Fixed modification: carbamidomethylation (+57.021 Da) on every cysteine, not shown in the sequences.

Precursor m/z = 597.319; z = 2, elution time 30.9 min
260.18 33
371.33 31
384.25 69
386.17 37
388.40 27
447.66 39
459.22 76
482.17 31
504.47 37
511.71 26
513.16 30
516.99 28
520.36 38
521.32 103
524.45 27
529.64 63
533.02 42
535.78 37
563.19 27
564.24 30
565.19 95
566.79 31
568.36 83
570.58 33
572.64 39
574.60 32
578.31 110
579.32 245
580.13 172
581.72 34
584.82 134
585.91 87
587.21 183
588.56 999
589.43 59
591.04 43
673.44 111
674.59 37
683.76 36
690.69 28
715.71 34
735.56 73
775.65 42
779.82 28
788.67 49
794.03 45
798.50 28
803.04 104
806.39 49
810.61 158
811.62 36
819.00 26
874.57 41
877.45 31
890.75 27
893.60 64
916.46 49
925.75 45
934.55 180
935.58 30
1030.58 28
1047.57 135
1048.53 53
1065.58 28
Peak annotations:
y3 388.40
y6 673.44
y7 810.61
y9++ 520.36
b4 384.25
b5 521.32
b7 735.56
b8 806.39
b9 934.55
b10 1047.57
y3-NH3 371.33
b9-H2O 916.46
b10-NH3 1030.58
precursor-H2O++ 588.56
y6 M+1 674.59
y7 M+1 811.62
b9 M+1 935.58
b10 M+1 1048.53
Best hit: GPNDHTIAQLK
Probability correct: 0.99
Molecular formula: C51H84N16O17
Explained intensity: 46%
Backbone bonds with an ion: 7 of 10
From protein: T-complex protein 1, zeta subunit, putative (Tb11.02.0750, Q386I7)
Location: 384-394
Organism: Trypanosoma brucei

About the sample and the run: The biological source of the sample is Trypanosoma brucei. The study characterises the Trypanosoma brucei ER-associated mRNA-binding protein ERBP1. Proteins co-purifying with TAP-tagged ERBP1 from bloodstream-form cells were identified by LC-MS in three independent experiments, with TAP-GFP cell lines as control. Sample conditions: material: bloodstream-form cells, affinity-purified protein complexes; extract: tandem affinity purification eluate. Proteolysis was carried out with trypsin. For these measurements the instrument was LTQ Orbitrap and fragmentation was done by CID. Fragment m/z values are accurate only to about 0.5.